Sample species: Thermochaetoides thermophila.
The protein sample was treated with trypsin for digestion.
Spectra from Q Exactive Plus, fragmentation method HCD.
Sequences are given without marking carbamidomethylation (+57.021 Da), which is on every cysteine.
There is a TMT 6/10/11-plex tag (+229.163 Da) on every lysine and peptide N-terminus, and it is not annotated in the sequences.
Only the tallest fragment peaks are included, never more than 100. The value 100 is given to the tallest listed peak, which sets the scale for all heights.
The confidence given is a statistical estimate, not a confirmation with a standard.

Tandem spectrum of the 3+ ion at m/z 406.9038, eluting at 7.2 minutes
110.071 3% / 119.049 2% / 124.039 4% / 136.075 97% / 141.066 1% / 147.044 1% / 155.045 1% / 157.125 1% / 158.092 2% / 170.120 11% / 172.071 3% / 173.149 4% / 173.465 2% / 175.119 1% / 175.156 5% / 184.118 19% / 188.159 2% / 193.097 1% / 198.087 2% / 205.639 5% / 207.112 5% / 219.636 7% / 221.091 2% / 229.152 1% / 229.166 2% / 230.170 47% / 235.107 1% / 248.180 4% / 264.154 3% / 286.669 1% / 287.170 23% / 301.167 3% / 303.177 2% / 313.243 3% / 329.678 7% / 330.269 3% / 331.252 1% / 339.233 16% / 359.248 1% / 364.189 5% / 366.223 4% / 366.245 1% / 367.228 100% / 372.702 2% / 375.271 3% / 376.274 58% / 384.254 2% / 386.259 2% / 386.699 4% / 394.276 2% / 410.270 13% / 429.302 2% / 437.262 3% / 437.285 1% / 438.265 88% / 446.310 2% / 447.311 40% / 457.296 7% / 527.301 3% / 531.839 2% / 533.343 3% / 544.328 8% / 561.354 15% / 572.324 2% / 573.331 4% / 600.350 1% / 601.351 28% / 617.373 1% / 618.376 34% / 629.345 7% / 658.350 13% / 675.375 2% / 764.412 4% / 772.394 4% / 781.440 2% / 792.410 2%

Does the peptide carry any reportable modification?
No, none.

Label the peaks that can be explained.
* 367.228 = b1
* 136.075 = imm(Y)
* 438.265 = b2
* 376.274 = y1
* 230.170 = intact tag
* 447.311 = y2
* 618.376 = y4
* 601.351 = y4-NH3
* 184.118 = b1++
* 339.233 = a1
* 561.354 = y3
* 410.270 = a2
* 658.350 = b4
* 544.328 = y3-NH3
* 329.678 = b4++
* 219.636 = b2++
* 207.112 = internal-AY-CO
* 764.412 = y5-NH3
* 573.331 = a3
* 772.394 = b5
* 386.699 = b5++
* 301.167 = b3++
* 110.071 = imm(H)
* 172.071 = internal-GN
* 429.302 = y2-H2O
* 221.091 = internal-YG
* 781.440 = y5
* 359.248 = y1-NH3
* 193.097 = internal-YG-CO
* 235.107 = internal-AY

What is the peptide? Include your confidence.
HAYGNAK
ID confidence: 0.99